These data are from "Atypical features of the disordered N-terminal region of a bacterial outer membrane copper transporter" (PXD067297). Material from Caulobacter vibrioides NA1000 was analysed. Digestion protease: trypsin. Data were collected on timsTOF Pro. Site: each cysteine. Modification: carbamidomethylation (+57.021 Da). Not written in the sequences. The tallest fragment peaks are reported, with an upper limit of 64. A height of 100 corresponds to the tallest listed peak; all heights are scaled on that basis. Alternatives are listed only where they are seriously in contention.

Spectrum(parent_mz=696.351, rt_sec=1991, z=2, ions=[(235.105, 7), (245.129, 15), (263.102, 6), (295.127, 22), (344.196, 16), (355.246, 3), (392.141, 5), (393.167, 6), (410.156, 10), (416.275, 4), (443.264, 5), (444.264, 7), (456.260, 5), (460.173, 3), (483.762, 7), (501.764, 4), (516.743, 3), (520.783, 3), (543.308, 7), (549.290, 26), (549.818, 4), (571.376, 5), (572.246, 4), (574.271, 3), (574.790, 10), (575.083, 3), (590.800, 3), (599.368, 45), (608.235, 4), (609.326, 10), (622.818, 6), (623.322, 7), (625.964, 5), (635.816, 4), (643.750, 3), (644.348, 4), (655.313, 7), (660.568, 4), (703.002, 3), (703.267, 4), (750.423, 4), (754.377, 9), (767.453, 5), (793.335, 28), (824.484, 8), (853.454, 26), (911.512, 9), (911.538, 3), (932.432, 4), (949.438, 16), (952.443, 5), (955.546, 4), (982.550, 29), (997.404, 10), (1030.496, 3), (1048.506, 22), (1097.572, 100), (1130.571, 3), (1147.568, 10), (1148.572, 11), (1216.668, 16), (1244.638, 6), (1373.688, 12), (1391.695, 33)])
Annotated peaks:
295.127 y2 +FE
410.156 y3 +D
793.335 y8
949.438 y9 +R
1048.506 y10 +V
1147.568 y11 +V
245.129 b2 +ML
344.196 b3 +V
443.264 b4 +V
599.368 b5 +R
767.453 b7 +PA
824.484 b8 +G
911.512 b9 +S
456.260 b9^2
982.550 b10 +A
1097.572 b11 +D
549.290 b11^2
1244.638 b12 +F
622.818 b12^2
392.141 y3-18
1030.496 y10-18
750.423 b7-17
571.376 a5
1391.695 precursor
235.105 int DF-28
263.102 int DF
355.246 int VVR
623.322 b12^2 iso1
1148.572 y11 iso1
Peptide call: MLVVRPAGSADFE (99%)
Explained intensity: 68%
Bond coverage: 10 of 12
Specificity: one end was not made by the enzyme